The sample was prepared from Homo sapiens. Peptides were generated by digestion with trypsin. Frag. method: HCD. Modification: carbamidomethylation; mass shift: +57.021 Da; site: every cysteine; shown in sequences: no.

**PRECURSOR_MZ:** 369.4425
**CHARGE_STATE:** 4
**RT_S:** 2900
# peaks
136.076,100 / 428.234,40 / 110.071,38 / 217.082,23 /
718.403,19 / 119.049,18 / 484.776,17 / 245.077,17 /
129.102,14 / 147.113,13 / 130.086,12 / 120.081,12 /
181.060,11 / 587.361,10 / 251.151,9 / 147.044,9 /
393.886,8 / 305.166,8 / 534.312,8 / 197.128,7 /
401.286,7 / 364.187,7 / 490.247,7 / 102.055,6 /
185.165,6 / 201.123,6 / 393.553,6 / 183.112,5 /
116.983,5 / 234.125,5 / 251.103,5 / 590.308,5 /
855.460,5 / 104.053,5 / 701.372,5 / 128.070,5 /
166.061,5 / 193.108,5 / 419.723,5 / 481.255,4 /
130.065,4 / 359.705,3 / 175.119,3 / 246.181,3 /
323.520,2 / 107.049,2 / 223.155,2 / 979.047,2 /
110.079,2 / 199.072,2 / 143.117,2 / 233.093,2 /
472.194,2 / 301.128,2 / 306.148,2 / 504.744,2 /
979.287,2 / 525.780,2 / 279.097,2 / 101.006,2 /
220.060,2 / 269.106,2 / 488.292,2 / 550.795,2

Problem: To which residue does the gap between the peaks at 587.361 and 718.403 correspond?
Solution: The gap equals 131.042 and corresponds to methionine (M), which has a residue mass of 131.040.

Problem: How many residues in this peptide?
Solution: It has 12 residues.

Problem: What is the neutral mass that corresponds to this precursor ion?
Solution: It comes to 1473.741 Da, via (m/z − 1.00728) × 4.

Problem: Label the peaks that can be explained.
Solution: 147.113: y1, 488.292: y4, 587.361: y5, 718.403: y6, 359.705: y6++, 855.460: y7, 428.234: y7++, 484.776: y8++, 323.520: y8+++, 534.312: y9++, 279.097: b2, 129.102: y1-H2O, 130.086: y1-NH3, 201.123: y2-NH3, 701.372: y6-NH3, 419.723: y7-NH3++, 251.103: a2, 217.082: int. DE-CO, 223.155: int. LH-CO, 245.077: int. DE, 251.151: int. LH, 269.106: int. HM, 102.055: immonium E, 104.053: immonium M, 110.071: immonium H, 136.076: immonium Y

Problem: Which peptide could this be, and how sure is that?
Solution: YDEVLHMVRNAK (99%)

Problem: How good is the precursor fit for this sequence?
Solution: The error is +0.7 ppm, given a calculated m/z of 369.4422.

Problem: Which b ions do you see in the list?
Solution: b2.